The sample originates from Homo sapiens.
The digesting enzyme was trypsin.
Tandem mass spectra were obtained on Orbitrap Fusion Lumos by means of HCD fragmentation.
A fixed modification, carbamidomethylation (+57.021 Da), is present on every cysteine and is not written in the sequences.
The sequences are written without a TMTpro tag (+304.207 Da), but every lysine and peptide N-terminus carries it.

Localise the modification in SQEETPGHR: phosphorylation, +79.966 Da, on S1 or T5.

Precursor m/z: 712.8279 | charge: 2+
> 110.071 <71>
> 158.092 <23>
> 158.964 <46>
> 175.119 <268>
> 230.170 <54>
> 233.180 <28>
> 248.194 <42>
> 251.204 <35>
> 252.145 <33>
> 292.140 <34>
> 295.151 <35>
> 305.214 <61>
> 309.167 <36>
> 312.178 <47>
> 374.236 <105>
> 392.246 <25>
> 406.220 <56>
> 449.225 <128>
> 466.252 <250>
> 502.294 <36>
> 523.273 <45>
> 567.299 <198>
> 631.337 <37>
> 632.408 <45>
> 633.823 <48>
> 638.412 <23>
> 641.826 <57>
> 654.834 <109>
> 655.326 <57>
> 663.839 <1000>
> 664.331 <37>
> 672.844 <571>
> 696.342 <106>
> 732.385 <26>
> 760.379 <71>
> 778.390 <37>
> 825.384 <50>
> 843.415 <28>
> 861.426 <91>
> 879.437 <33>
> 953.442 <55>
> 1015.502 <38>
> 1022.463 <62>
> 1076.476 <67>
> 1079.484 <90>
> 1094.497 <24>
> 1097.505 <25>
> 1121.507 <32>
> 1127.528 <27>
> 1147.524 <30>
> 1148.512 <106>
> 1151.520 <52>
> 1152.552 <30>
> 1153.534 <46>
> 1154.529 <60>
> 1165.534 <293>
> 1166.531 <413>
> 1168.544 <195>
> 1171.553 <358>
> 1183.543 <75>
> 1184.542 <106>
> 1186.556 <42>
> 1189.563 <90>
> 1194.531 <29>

What is seen for y5+ at 567.299, y6+ at 696.342 and y8+ at 953.442 fits S1 and does not fit T5. site: S1 | peptide: S(ph)QEETPGHR.

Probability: 0.99
Ions assigned:
110.071: imm(H)
158.092: y1-NH3+
175.119: y1+
292.140: internal PGH
295.151: y2-NH3+
305.214: cleaved tag
312.178: y2+
449.225: y4-NH3+
466.252: y4+
502.294: b2-H3PO4+
567.299: y5+
631.337: b3-H3PO4+
663.839: parent-H3PO4++
696.342: y6+
760.379: b4-H3PO4+
825.384: y7+
861.426: b5-H3PO4+
953.442: y8+
1015.502: b7-H3PO4+
1152.552: b8-H3PO4+